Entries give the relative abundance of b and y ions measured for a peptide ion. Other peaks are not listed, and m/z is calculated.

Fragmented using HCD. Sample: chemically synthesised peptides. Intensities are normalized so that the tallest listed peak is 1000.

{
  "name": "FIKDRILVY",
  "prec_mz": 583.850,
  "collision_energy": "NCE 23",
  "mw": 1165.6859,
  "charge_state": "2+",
  "ions": [[182.081, 193, "y1"], [261.160, 147, "b2"], [281.150, 134, "y2"], [330.695, 4, "b5²⁺"], [387.237, 7, "b6²⁺"], [389.255, 6, "b3"], [394.234, 7, "y3"], [443.779, 169, "b7²⁺"], [453.774, 292, "y7²⁺"], [493.313, 1000, "b8²⁺"], [504.282, 31, "b4"], [510.316, 55, "y8²⁺"], [660.383, 13, "b5"], [663.419, 35, "y5"], [773.467, 34, "b6"], [778.446, 102, "y6"], [886.551, 140, "b7"], [906.541, 326, "y7"], [985.619, 93, "b8"], [1019.625, 8, "y8"]]
}

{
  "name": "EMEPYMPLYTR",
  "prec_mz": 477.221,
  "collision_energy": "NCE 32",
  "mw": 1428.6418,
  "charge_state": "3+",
  "ions": [[175.119, 58, "y1"], [261.090, 86, "b2"], [276.167, 17, "y2"], [325.187, 446, "y5²⁺"], [390.707, 18, "y6²⁺"], [439.230, 450, "y3"], [487.186, 28, "b4"], [520.765, 17, "y8²⁺"], [552.314, 310, "y4"], [649.367, 1000, "y5"], [650.249, 164, "b5"], [780.407, 72, "y6"], [781.290, 84, "b6"], [943.471, 48, "y7"]]
}

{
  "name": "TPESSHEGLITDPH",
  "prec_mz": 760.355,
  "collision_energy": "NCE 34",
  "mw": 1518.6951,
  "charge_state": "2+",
  "ions": [[156.077, 469, "y1"], [199.108, 62, "b2"], [253.130, 1000, "y2"], [328.150, 30, "b3"], [368.156, 30, "y3"], [413.172, 15, "b8²⁺"], [415.182, 17, "b4"], [469.204, 40, "y4"], [469.714, 13, "b9²⁺"], [502.214, 13, "b5"], [509.751, 10, "y9²⁺"], [526.256, 8, "b10²⁺"], [553.267, 4, "y10²⁺"], [582.288, 25, "y5"], [596.783, 9, "y11²⁺"], [634.294, 13, "b12²⁺"], [639.273, 40, "b6"], [661.305, 4, "y12²⁺"], [695.372, 7, "y6"], [709.831, 20, "y13²⁺"], [752.394, 31, "y7"], [768.316, 76, "b7"], [825.337, 45, "b8"], [881.436, 24, "y8"], [938.421, 92, "b9"], [1018.495, 17, "y9"], [1051.505, 64, "b10"], [1105.527, 10, "y10"], [1152.553, 10, "b11"], [1192.559, 13, "y11"], [1267.580, 137, "b12"], [1321.602, 9, "y12"], [1364.633, 3, "b13"]]
}

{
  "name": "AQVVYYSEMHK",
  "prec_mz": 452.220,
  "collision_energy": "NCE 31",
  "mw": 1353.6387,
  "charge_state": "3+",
  "ions": [[147.113, 78, "y1"], [200.103, 847, "b2"], [284.172, 424, "y2"], [299.171, 211, "b3"], [316.147, 63, "y5²⁺"], [397.679, 66, "y6²⁺"], [398.240, 68, "b4"], [415.212, 274, "y3"], [479.210, 223, "y7²⁺"], [528.745, 112, "y8²⁺"], [544.255, 160, "y4"], [561.303, 34, "b5"], [578.279, 20, "y9²⁺"], [631.287, 889, "y5"], [794.350, 836, "y6"], [957.413, 1000, "y7"], [1056.482, 145, "y8"]]
}

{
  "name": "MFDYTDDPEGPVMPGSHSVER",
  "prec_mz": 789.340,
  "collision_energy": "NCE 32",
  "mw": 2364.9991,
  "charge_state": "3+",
  "ions": [[175.119, 87, "y1"], [279.116, 97, "b2"], [304.162, 27, "y2"], [386.191, 17, "y7²⁺"], [394.143, 317, "b3"], [403.230, 24, "y3"], [434.717, 203, "y8²⁺"], [490.262, 77, "y4"], [500.237, 95, "y9²⁺"], [598.298, 39, "y11²⁺"], [626.809, 83, "y12²⁺"], [627.321, 167, "y5"], [691.330, 14, "y13²⁺"], [714.353, 47, "y6"], [739.856, 229, "y14²⁺"], [771.374, 94, "y7"], [797.370, 39, "y15²⁺"], [854.883, 21, "y16²⁺"], [868.427, 1000, "y8"], [888.308, 32, "b7"], [905.407, 34, "y17²⁺"], [999.468, 222, "y9"], [1098.536, 46, "y10"], [1171.425, 26, "b10"], [1195.589, 107, "y11"], [1252.610, 128, "y12"], [1381.653, 24, "y13"], [1478.706, 39, "y14"]]
}

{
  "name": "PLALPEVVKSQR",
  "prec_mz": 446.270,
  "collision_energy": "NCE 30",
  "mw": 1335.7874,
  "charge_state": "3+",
  "ions": [[175.119, 28, "y1"], [211.144, 107, "b2"], [259.656, 25, "y4²⁺"], [282.181, 95, "b3"], [303.178, 10, "y2"], [309.190, 25, "y5²⁺"], [358.724, 43, "y6²⁺"], [390.210, 140, "y3"], [395.265, 73, "b4"], [423.246, 29, "y7²⁺"], [471.772, 1000, "y8²⁺"], [492.318, 10, "b5"], [518.305, 215, "y4"], [528.314, 123, "y9²⁺"], [563.833, 147, "y10²⁺"], [617.373, 182, "y5"], [620.375, 98, "y11²⁺"], [621.361, 62, "b6"], [716.441, 124, "y6"], [720.429, 26, "b7"], [819.497, 3, "b8"], [845.484, 63, "y7"], [942.537, 285, "y8"], [1055.621, 10, "y9"], [1126.658, 2, "y10"]]
}

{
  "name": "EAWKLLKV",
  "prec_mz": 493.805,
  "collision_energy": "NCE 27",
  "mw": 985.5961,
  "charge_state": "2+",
  "ions": [[118.086, 348, "y1"], [201.087, 392, "b2"], [246.181, 892, "y2"], [300.726, 35, "y5²⁺"], [359.265, 287, "y3"], [387.166, 171, "b3"], [393.765, 608, "y6²⁺"], [429.284, 479, "y7²⁺"], [435.266, 1000, "b7²⁺"], [472.349, 518, "y4"], [515.261, 121, "b4"], [600.444, 664, "y5"], [628.345, 332, "b5"], [741.429, 684, "b6"], [786.524, 869, "y6"], [857.561, 103, "y7"], [869.524, 303, "b7"]]
}

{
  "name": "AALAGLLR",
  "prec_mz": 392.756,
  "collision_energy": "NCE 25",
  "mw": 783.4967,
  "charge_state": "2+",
  "ions": [[143.081, 222, "b2"], [175.119, 50, "y1"], [229.658, 1, "y4²⁺"], [256.166, 268, "b3"], [265.176, 6, "y5²⁺"], [288.203, 37, "y2"], [321.719, 146, "y6²⁺"], [327.203, 40, "b4"], [357.237, 12, "y7²⁺"], [384.224, 8, "b5"], [401.287, 39, "y3"], [458.309, 777, "y4"], [497.308, 3, "b6"], [529.346, 1000, "y5"], [642.430, 469, "y6"], [713.467, 46, "y7"]]
}

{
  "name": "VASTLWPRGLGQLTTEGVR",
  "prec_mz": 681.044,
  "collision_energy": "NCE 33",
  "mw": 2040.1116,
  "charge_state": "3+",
  "ions": [[171.113, 315, "b2"], [175.119, 178, "y1"], [258.145, 87, "b3"], [331.209, 80, "y3"], [460.251, 42, "y4"], [561.299, 98, "y5"], [662.347, 216, "y6"], [692.389, 819, "y13²⁺"], [775.431, 121, "y7"], [785.428, 1000, "y14²⁺"], [841.970, 466, "y15²⁺"], [892.494, 254, "y16²⁺"], [936.010, 995, "y17²⁺"], [960.511, 60, "y9"], [971.529, 354, "y18²⁺"]]
}

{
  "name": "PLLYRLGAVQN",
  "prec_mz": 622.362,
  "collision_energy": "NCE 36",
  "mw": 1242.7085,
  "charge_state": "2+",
  "ions": [[133.061, 385, "y1"], [211.144, 808, "b2"], [261.119, 162, "y2"], [324.228, 142, "b3"], [360.188, 24, "y3"], [407.253, 49, "b7²⁺"], [442.771, 111, "b8²⁺"], [487.292, 27, "b4"], [492.305, 30, "b9²⁺"], [643.393, 214, "b5"], [756.477, 63, "b6"], [757.432, 146, "y7"], [813.498, 152, "b7"], [884.535, 862, "b8"], [920.495, 523, "y8"], [983.604, 667, "b9"], [1033.579, 1000, "y9"], [1111.662, 177, "b10"], [1146.663, 426, "y10"]]
}

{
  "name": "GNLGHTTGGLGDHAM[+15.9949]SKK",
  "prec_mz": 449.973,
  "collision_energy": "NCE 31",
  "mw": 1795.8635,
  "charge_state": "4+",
  "ions": [[147.113, 500, "y1"], [172.072, 566, "b2"], [359.189, 389, "y6²⁺"], [369.680, 196, "b8²⁺"], [440.219, 140, "y13³⁺"], [445.213, 1000, "y8²⁺"], [485.905, 354, "y14³⁺"], [501.755, 238, "y9²⁺"], [504.912, 598, "y15³⁺"], [530.266, 297, "y10²⁺"], [542.607, 652, "y16³⁺"], [558.777, 581, "y11²⁺"], [580.312, 184, "y5"], [609.301, 350, "y12²⁺"], [659.825, 574, "y13²⁺"], [738.353, 432, "b8"]]
}

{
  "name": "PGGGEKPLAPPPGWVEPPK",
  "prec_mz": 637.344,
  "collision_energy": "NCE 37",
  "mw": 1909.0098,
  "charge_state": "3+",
  "ions": [[147.113, 182, "y1"], [155.081, 198, "b2"], [171.113, 63, "y3²⁺"], [212.103, 72, "b3"], [244.166, 314, "y2"], [269.124, 39, "b4"], [312.161, 138, "b7²⁺"], [341.218, 1000, "y3"], [398.167, 209, "b5"], [404.222, 40, "b9²⁺"], [452.748, 130, "b10²⁺"], [455.245, 132, "y8²⁺"], [470.261, 79, "y4"], [501.274, 73, "b11²⁺"], [503.771, 357, "y9²⁺"], [526.262, 196, "b6"], [552.298, 157, "y10²⁺"], [623.315, 152, "b7"], [755.409, 52, "y6"], [807.436, 264, "b9"], [812.430, 75, "y7"], [904.489, 80, "b10"], [909.483, 310, "y8"], [1006.536, 297, "y9"], [1103.588, 192, "y10"]]
}

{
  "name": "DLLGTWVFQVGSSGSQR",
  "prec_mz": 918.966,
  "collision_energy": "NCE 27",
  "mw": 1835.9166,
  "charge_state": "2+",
  "ions": [[175.119, 54, "y1"], [229.118, 232, "b2"], [303.178, 23, "y2"], [342.202, 102, "b3"], [390.210, 53, "y3"], [399.224, 72, "b4"], [447.231, 91, "y4"], [500.271, 155, "b5"], [534.263, 129, "y5"], [621.295, 187, "y6"], [669.333, 92, "y12²⁺"], [678.317, 928, "y7"], [686.351, 153, "b6"], [719.857, 18, "y13²⁺"], [748.368, 33, "y14²⁺"], [777.385, 402, "y8"], [785.419, 173, "b7"], [804.910, 113, "y15²⁺"], [905.444, 454, "y9"], [932.488, 58, "b8"], [1052.512, 1000, "y10"], [1060.546, 52, "b9"], [1151.580, 537, "y11"], [1159.615, 84, "b10"], [1337.660, 231, "y12"], [1438.707, 31, "y13"], [1495.729, 55, "y14"]]
}

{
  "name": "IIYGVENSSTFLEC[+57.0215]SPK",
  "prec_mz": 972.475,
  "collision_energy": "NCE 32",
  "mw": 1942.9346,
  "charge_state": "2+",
  "ions": [[147.113, 45, "y1"], [227.175, 708, "b2"], [244.166, 421, "y2"], [331.198, 246, "y3"], [390.239, 64, "b3"], [447.260, 289, "b4"], [491.228, 472, "y4"], [546.329, 47, "b5"], [620.271, 506, "y5"], [733.355, 388, "y6"], [859.391, 75, "y15²⁺"], [880.423, 385, "y7"], [963.478, 42, "b9"], [981.471, 384, "y8"], [1068.503, 518, "y9"], [1155.535, 572, "y10"], [1269.578, 718, "y11"], [1398.621, 1000, "y12"], [1497.689, 173, "y13"], [1554.710, 442, "y14"], [1717.774, 278, "y15"]]
}